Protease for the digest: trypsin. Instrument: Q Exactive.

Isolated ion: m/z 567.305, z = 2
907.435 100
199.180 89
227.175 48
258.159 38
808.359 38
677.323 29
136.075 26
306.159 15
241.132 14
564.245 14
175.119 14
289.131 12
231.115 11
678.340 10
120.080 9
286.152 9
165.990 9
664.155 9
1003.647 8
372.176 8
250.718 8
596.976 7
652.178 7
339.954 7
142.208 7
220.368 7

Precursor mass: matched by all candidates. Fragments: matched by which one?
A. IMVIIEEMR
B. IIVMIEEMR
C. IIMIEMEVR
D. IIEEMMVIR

B fits best.

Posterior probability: 99%
Matched peaks: y1 (175.12) | a2 (199.18) | b2 (227.18) | int(VM) (231.12) | y2-NH3 (289.13) | y2 (306.16) | int(IEE) (372.18) | y4 (564.25) | y5 (677.32) | y6 (808.36) | y7 (907.44)